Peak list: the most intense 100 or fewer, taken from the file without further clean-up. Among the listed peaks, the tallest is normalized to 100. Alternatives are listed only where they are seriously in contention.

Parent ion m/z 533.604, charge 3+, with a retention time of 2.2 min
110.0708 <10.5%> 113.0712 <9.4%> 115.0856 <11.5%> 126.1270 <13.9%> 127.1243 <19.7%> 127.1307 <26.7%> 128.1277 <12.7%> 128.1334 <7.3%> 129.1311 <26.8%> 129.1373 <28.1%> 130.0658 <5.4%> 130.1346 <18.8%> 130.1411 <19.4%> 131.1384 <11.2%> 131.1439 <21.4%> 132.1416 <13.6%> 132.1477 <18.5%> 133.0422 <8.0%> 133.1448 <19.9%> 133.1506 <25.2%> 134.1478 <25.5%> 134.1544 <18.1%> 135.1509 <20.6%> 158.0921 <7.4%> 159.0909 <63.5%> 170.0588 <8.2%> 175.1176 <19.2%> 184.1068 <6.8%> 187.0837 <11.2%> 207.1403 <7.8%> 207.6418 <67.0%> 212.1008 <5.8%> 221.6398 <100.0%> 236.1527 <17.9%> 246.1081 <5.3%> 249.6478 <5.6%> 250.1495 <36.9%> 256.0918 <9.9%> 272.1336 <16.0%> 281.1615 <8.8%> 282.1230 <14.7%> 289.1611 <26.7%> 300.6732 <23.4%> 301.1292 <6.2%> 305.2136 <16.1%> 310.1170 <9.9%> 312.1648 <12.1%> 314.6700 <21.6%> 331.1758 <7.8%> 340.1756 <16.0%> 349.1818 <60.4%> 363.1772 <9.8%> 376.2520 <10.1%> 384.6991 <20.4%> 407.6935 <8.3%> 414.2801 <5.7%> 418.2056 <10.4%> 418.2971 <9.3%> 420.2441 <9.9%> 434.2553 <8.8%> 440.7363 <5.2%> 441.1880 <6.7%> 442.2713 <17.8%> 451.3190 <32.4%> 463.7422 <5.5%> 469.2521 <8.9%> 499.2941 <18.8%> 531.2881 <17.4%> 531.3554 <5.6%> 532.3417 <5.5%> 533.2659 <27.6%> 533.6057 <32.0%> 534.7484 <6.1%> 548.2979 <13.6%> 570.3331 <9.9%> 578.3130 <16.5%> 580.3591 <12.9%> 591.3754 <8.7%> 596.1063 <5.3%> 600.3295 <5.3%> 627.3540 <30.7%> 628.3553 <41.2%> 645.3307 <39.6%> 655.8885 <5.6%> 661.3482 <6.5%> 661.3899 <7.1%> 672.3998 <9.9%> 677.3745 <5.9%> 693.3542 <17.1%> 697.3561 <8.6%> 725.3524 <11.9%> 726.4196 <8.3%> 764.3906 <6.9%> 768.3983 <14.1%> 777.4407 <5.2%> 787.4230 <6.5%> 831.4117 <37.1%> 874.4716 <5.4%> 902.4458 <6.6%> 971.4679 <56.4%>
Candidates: {"(tmtpro)-HGES(-h2o)AWNLENR": "probable"}
Mods: a TMTpro tag on the N-terminus and dehydration on S4 | Share of listed intensity explained: 63% | Bond coverage: 10 of 10 | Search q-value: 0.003 | Protein match: Phosphoglycerate mutase 1 (PGAM1, P18669) | Protein's organism: Homo sapiens | Neutral mass: 1597.790 Da
Peak annotations: immonium H at 110.0708 | reporter ion at 126.1270 | reporter ion at 127.1243 | reporter ion at 127.1307 | reporter ion at 128.1277 | reporter ion at 128.1334 | reporter ion at 129.1311 | reporter ion at 129.1373 | reporter ion at 130.1346 | reporter ion at 130.1411 | reporter ion at 131.1384 | reporter ion at 131.1439 | reporter ion at 132.1416 | reporter ion at 132.1477 | reporter ion at 133.1448 | reporter ion at 133.1506 | reporter ion at 134.1478 | reporter ion at 134.1544 | reporter ion at 135.1509 | y1-NH3 at 158.0921 | immonium W at 159.0909 | y1 at 175.1176 | b1^2+ at 221.6398 | b2^2+ at 250.1495 | GES(-h2o) internal at 256.0918 | y2-NH3 at 272.1336 | y2 at 289.1611 | WN internal at 301.1292 | tag ion at 305.2136 | b3^2+ at 314.6700 | b4-H2O^2+ at 340.1756 | b4^2+ at 349.1818 | b5^2+ at 384.6991 | y6-NH3^2+ at 407.6935 | a1 at 414.2801 | y3 at 418.2056 | S(-h2o)AWN internal at 441.1880 | b1 at 442.2713 | b2 at 499.2941 | y4 at 531.2881 | precursor^3+ at 533.6057 | y5 at 645.3307 | b4 at 697.3561 | b5 at 768.3983 | y6 at 831.4117 | y7 at 902.4458 | y8 at 971.4679

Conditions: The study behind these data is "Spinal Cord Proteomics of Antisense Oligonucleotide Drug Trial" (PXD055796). The sample was sourced from Homo sapiens. Experimental condition: run type: fraction series; material: spinal cord tissue; extract: high-pH reversed-phase peptide fraction; fraction: 55. Proteins were digested with trypsin. Instrument: Orbitrap Astral (fragmentation by HCD).